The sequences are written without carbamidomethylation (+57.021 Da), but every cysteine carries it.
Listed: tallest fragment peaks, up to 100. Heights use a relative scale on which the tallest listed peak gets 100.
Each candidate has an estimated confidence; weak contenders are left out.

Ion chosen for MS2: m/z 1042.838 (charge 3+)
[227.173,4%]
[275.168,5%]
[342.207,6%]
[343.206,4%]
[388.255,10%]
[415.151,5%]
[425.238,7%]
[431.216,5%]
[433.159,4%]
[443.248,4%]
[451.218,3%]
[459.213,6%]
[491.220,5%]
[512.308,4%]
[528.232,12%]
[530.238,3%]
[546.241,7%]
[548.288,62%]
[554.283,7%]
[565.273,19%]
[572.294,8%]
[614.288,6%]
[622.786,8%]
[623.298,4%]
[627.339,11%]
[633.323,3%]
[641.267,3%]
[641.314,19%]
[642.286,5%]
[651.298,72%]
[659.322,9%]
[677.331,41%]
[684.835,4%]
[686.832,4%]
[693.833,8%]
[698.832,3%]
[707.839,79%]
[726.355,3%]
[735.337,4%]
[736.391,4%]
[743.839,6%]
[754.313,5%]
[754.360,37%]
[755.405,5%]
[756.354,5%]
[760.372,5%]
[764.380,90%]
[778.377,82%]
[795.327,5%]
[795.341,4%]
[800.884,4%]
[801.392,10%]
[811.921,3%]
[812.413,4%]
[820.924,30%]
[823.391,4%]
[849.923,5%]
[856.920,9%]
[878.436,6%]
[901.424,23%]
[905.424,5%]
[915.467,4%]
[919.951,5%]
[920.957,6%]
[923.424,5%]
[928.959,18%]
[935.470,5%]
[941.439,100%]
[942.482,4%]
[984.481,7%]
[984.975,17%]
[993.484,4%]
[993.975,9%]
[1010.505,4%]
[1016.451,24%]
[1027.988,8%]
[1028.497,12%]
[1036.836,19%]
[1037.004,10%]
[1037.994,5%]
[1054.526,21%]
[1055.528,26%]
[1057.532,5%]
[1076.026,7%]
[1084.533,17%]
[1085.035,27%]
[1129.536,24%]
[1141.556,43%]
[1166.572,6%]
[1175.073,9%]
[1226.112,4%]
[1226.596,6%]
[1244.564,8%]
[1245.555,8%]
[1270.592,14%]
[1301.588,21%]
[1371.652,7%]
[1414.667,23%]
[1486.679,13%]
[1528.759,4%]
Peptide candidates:
- [Acetyl]-SITHCIFDLDGLLLDTESLYTECLQK (prob. 50%)
- [Acetyl]-SITHCIFDLDGLLLDTESLYTECIQK (prob. 50%)
Ions assigned, taking the likeliest candidate: 275.168 y2 | 388.255 y3 | 431.216 internal TESL | 433.159 internal DTES | 443.248 internal LLDT | 451.218 b7(2+) | 548.288 y4 | 565.273 b9(2+) | 622.786 b10(2+) | 641.267 b5 | 642.286 b11-H2O(2+) | 651.298 b11(2+) | 659.322 y5-H2O | 677.331 y5 | 698.832 b12-H2O(2+) | 707.839 b12(2+) | 735.337 y12-NH3(2+) | 743.839 y12(2+) | 754.360 b6 | 760.372 y6-H2O | 764.380 b13(2+) | 778.377 y6 | 811.921 b14-H2O(2+) | 820.924 b14(2+) | 856.920 y14(2+) | 878.436 b15(2+) | 901.424 b7 | 919.951 b16-H2O(2+) | 923.424 y7-H2O | 928.959 b16(2+) | 941.439 y7 | 984.481 b17-H2O(2+) | 993.484 b17(2+) | 1016.451 b8 | 1027.988 b18-H2O(2+) | 1028.497 b18-H2O(2+) iso1 | 1036.836 precursor-H2O(3+) | 1037.004 b18(2+) | 1054.526 y8 | 1055.528 y8 iso1 | 1084.533 b19-H2O(2+) | 1085.035 b19-H2O(2+) iso1 | 1129.536 b9 | 1141.556 y9 | 1175.073 b20(2+) | 1244.564 b10 | 1270.592 y10 | 1301.588 b11 | 1371.652 y11 | 1414.667 b12 | 1486.679 y12

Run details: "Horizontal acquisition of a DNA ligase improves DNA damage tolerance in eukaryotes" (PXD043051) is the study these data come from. This sample is of Adineta vaga origin. Cleaved with trypsin. Recorded on timsTOF Pro.